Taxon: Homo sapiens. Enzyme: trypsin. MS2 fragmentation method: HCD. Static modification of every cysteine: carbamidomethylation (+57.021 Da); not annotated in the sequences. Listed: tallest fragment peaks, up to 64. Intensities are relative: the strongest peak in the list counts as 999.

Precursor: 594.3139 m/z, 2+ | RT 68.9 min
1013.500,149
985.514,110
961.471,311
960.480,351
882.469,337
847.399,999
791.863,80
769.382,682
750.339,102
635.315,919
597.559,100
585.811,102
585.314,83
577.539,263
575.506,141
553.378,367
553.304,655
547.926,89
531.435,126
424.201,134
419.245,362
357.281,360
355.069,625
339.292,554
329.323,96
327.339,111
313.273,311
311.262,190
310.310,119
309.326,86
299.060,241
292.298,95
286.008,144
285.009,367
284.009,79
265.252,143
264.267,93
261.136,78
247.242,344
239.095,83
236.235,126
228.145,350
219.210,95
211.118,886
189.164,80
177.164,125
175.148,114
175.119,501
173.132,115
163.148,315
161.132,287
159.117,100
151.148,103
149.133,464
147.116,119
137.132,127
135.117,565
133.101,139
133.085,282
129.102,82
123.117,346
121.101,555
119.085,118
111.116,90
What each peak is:
175.119: y1 +R
419.245: y3 +LM
635.315: y5 +SE
750.339: y6 +D
847.399: y7 +P
424.201: y7 2+
960.480: y8 +L
228.145: b2 +AR
553.304: b5 +LPD
769.382: b7 +SE
882.469: b8 +L
1013.500: b9 +M
211.118: b2-NH3
985.514: a9
585.314: precursor-H2O 2+
585.811: precursor-NH3 2+
Best match: ARLPDSELMR
Estimated confidence: confident, 99%
Modifications: none; Molecular formula: C49H86N16O16S; Calculated mass: 1186.6128 Da; Share of listed intensity explained: 40%; Organism: Homo sapiens; Observed mass: 1186.613 Da